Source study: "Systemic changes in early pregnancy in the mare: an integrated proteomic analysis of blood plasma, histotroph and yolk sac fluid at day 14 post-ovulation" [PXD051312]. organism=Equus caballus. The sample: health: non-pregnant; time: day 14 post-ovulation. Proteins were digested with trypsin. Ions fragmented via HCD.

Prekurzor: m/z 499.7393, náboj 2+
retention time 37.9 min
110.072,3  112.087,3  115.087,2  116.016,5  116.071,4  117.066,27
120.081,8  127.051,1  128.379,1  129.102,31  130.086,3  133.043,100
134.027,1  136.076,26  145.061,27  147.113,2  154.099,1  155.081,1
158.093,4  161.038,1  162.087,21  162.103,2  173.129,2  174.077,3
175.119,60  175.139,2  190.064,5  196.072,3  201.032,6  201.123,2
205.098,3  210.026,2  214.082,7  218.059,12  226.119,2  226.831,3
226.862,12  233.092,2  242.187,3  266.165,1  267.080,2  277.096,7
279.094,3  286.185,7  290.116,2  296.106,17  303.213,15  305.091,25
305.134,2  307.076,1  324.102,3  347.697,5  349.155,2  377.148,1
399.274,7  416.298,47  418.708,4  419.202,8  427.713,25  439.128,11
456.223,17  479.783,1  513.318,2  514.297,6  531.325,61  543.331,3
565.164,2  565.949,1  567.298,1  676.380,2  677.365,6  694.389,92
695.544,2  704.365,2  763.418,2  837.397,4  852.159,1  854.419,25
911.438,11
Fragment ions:
175.119 y1
303.213 y2
416.298 y3
531.325 y4
266.165 y4^2+
694.389 y5
347.697 y5^2+
854.419 y6
427.713 y6^2+
911.438 y7
456.223 y7^2+
145.061 b2
305.091 b3
158.093 y1-NH3
286.185 y2-NH3
399.274 y3-NH3
513.318 y4-H2O
514.297 y4-NH3
676.380 y5-H2O
677.365 y5-NH3
837.397 y6-NH3
418.708 y6-H2O^2+
419.202 y6-NH3^2+
127.051 b2-H2O
117.066 a2
277.096 a3
190.064 int. GC[Carbamidomethyl]-CO
218.059 int. GC[Carbamidomethyl]
242.187 int. LK
296.106 int. C[Carbamidomethyl]Y-CO
324.102 int. C[Carbamidomethyl]Y
439.128 int. C[Carbamidomethyl]YD
112.087 Imm-R-NH3
133.043 Imm-C(cam)
136.076 Imm-Y
Top candidate: SGC[Carbamidomethyl]YDLKR (confidence 99%)
Mods: carbamidomethylation on C3
Chemical formula: C41H67N13O14S
Monoisotopic mass: 997.4651 Da
Taxon: Equus caballus
Peptide ends: one end was not made by the enzyme
Order not shown by the fragments: none